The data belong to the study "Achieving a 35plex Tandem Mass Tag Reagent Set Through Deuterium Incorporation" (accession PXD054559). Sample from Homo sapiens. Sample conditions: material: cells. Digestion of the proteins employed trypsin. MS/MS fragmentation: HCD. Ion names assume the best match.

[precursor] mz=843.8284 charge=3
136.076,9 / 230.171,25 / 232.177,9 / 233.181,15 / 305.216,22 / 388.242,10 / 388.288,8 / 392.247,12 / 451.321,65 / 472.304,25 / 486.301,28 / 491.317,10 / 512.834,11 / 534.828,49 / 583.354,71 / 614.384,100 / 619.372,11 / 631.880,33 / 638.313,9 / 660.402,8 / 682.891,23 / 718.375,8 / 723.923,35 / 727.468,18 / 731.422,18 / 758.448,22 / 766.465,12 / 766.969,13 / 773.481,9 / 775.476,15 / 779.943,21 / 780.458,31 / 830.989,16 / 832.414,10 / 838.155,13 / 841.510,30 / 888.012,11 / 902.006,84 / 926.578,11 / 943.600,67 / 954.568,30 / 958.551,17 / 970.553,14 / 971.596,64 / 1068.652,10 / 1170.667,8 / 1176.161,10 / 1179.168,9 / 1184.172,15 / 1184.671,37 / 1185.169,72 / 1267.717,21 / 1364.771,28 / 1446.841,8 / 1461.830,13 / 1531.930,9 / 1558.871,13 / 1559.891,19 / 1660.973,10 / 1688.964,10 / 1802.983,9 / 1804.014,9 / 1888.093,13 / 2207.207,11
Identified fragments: 136.076 is imm Y, 305.216 is intact tag, 388.242 is b4^2, 392.247 is b1, 451.321 is y1, 486.301 is b6^2, 491.317 is b2, 534.828 is b7^2, 583.354 is b8^2, 614.384 is y2, 619.372 is b3, 631.880 is b9^2, 638.313 is int PPSLEN, 682.891 is y9^2, 723.923 is b11^2, 727.468 is y3, 731.422 is y10^2, 758.448 is b4-17, 775.476 is b4, 779.943 is y11^2, 780.458 is b12^2, 838.155 is precursor-17^3, 841.510 is y4, 902.006 is b14^2, 943.600 is a6, 954.568 is b6-17, 958.551 is b15^2, 970.553 is y5, 971.596 is b6, 1068.652 is b7, 1170.667 is y7, 1267.717 is y8, 1364.771 is y9, 1446.841 is b11, 1461.830 is y10, 1558.871 is y11, 1660.973 is a13, 1688.964 is b13
Leading candidate: [TMTpro]-SVQRPVPPPPSLENIYK[TMTpro]
Probability: 0.99
Precursor error: +0.9 ppm
Intensity explained: 72%
Bond coverage: 15 of 16
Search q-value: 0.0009
Taxon: Homo sapiens
Neutral mass: 2528.463 Da
Cleavage: one end was not made by the enzyme
Residues the ladder does not order: P5-V6